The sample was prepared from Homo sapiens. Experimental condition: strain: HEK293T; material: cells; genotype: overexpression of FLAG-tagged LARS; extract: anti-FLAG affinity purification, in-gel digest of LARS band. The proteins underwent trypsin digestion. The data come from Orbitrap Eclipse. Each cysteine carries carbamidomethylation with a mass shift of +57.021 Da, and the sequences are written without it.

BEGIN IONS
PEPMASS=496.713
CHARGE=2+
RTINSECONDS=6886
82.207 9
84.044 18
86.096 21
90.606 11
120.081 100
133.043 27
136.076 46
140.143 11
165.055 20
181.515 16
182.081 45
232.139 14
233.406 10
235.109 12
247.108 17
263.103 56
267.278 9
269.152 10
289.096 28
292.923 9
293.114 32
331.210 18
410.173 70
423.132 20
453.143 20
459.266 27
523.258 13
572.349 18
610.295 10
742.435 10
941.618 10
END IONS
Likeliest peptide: FDFLCQY - high, 95%
Calculated monoisotopic mass: 991.4110 Da
Matched intensity: 66%
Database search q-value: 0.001
Source protein: Obg-like ATPase 1 (OLA1, Q9NTK5)
Precursor neutral mass: 991.411 Da
Order not fixed by the main ion series: F1-D2, C5-Q6
Explained peaks:
imm(Q-NH3): 84.044
imm(L/I): 86.096
imm(F): 120.081
imm(C(cam)): 133.043
imm(Y): 136.076
y1: 182.081
a2: 235.109
b2: 263.103
internal-CQ: 289.096
y2-NH3: 293.114
b3: 410.173
y3-NH3: 453.143
b4: 523.258